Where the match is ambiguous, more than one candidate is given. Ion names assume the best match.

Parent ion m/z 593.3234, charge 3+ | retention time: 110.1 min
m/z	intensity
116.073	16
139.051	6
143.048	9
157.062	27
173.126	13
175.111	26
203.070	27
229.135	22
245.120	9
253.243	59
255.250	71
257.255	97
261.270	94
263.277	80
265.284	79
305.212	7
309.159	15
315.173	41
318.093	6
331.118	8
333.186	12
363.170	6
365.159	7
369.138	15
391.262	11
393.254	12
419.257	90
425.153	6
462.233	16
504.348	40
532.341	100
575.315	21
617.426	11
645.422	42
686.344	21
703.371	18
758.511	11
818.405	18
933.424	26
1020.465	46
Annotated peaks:
y3 +ASR 333.186
y4 +E 462.233
y5 +L 575.315
y6 +Q 703.371
y7 +D 818.405
y8 +D 933.424
y9 +S 1020.465
b1 +(tmtpro)-N 419.257
b2 +L 532.341
b3 +L 645.422
b4 +L 758.511
y2-17 245.120
y3-18 315.173
y6-17 686.344
a1 391.262
a2 504.348
a3 617.426
int(SDD) 318.093
tag ion 305.212
Top hit: (tmtpro)-NLLLSDDQLEASR - 99%
Mass error: -3.3 ppm
Cleavages seen: 10 of 12
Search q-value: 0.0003
Protein match: Sidoreflexin (Sfxn3, G3IDB0)
Species: Cricetulus griseus
Order taken from the database: A11-R13

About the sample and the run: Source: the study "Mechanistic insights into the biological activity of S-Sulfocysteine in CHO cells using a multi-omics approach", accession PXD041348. In terms of species, the sample is from Cricetulus griseus. The sample: run type: fraction series; strain: CHO-K1 GS; material: cells; extract: tryptic peptides, high pH reversed-phase fraction; fraction: fraction 2. The enzyme used for digestion was trypsin. Instrument of acquisition: timsTOF Pro.